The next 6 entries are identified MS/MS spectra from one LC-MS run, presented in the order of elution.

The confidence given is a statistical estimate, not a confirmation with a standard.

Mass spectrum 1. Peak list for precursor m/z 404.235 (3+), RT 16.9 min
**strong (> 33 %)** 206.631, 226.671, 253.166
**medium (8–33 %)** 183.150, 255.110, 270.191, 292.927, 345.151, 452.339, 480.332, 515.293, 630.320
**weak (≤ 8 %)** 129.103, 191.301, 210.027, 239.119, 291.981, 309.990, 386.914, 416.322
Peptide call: LRPLTDDRPK (90%)
Modifications: none; Bonds covered: 4 of 9; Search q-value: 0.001
Marked peaks: {"129.103": "y1-H2O", "253.166": "b2-NH3", "270.191": "b2", "480.332": "b4", "515.293": "y4", "630.320": "y5"}

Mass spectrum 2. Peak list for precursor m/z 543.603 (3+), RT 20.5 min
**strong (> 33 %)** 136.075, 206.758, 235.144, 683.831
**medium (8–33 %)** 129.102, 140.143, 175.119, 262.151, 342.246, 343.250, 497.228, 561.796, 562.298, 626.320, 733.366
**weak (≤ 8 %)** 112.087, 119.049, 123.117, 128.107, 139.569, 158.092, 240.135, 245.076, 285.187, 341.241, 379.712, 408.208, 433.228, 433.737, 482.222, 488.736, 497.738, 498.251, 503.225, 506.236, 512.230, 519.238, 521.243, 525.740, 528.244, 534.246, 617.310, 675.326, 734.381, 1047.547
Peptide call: YVDEKEYEEIRR (99%)
Modifications: none; Bonds covered: 6 of 11; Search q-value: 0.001
Marked peaks: {"112.087": "R-NH3 immonium", "136.075": "Y immonium", "158.092": "y1-NH3", "175.119": "y1", "235.144": "a2", "245.076": "internal-DE", "433.228": "y6²⁺", "561.796": "y8²⁺", "562.298": "y8²⁺+i", "617.310": "y9-H2O²⁺", "626.320": "y9²⁺", "683.831": "y10²⁺", "733.366": "y11²⁺"}

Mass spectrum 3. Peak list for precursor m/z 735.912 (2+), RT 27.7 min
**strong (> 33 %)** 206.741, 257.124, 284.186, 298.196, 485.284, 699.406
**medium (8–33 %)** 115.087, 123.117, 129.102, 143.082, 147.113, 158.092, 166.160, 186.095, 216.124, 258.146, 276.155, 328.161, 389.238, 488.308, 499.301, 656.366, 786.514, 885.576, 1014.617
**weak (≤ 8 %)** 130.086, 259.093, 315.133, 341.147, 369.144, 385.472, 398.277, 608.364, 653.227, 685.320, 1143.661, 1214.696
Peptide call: AANAEEVGKIVIEK (99%)
Modifications: none; Bonds covered: 10 of 13; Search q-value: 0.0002
Marked peaks: {"115.087": "a2", "129.102": "y1-H2O", "130.086": "y1-NH3", "143.082": "b2", "147.113": "y1", "257.124": "b3", "258.146": "y2-H2O", "276.155": "y2", "328.161": "b4", "389.238": "y3", "398.277": "internal-VGKI", "488.308": "y4", "499.301": "y9-NH3²⁺", "656.366": "y12-NH3²⁺", "685.320": "b7", "786.514": "y7", "885.576": "y8", "1014.617": "y9", "1143.661": "y10", "1214.696": "y11"}

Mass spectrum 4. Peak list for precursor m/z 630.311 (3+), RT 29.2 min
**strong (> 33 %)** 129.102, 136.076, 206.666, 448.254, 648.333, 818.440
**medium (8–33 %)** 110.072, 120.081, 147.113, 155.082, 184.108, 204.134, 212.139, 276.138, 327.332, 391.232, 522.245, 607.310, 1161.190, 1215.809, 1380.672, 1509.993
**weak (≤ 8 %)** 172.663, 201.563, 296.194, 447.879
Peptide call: M[+15.9949]KPKEDYYGIAEGPFK (90%)
Modifications: oxidation on M1; Bonds covered: 6 of 15; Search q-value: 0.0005
Marked peaks: {"120.081": "F immonium", "129.102": "y1-H2O", "136.076": "Y immonium", "147.113": "y1", "155.082": "internal-GP", "212.139": "b2-CH4SO", "276.138": "b2", "391.232": "y3", "448.254": "y4", "648.333": "y6", "818.440": "y8"}

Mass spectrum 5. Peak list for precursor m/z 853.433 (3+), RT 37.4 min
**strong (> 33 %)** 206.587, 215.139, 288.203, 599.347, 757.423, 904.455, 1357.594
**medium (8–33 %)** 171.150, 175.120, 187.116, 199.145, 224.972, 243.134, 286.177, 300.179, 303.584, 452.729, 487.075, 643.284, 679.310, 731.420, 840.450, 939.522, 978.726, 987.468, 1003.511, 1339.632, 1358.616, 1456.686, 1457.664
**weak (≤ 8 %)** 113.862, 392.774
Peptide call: ELEETINRADADVVVM[+15.9949]GTPVDLR (90%)
Modifications: oxidation on M16; Bonds covered: 9 of 22; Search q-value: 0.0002
Marked peaks: {"171.150": "internal-VV-CO", "175.120": "y1", "199.145": "internal-VV", "215.139": "a2", "243.134": "b2", "288.203": "y2", "300.179": "y5²⁺", "452.729": "y8²⁺", "599.347": "y5", "679.310": "b12²⁺", "757.423": "y7", "904.455": "y8", "939.522": "y9-CH4SO", "1003.511": "y9", "1339.632": "b12-H2O", "1456.686": "b13"}

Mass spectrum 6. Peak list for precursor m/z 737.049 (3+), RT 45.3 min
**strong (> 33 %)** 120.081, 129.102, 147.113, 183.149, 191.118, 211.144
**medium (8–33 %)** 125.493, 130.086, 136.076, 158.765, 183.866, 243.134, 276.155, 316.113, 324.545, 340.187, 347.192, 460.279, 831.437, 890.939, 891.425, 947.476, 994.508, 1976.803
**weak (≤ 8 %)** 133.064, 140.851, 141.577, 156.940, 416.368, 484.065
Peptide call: AFPLEEGELTKYELELAEK (90%)
Modifications: none; Bonds covered: 8 of 18; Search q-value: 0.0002
Marked peaks: {"120.081": "F immonium", "129.102": "y1-H2O", "130.086": "y1-NH3", "136.076": "Y immonium", "147.113": "y1", "183.149": "internal-PL-CO", "191.118": "a2", "211.144": "internal-PL", "243.134": "internal-LE", "276.155": "y2", "316.113": "internal-EEG", "340.187": "internal-PLE", "347.192": "y3", "460.279": "y4", "831.437": "y7", "890.939": "y15²⁺", "947.476": "y16²⁺", "994.508": "y8"}

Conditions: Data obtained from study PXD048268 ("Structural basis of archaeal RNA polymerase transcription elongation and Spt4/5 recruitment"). Material from Pyrococcus furiosus was analysed. Sample details: strain: HisOnly; material: His-tag affinity eluate from cell lysate; genotype: plasmid expressing 6xHis-tag only; treatment: pulldown bait: His-tag only (control); time: 12 hours growth; medium: half-strength SME with yeast extract, peptone, pyruvate; setting: 95 °C, anaerobic. The proteins had been digested by trypsin. Note that the instrument was Q Exactive HF.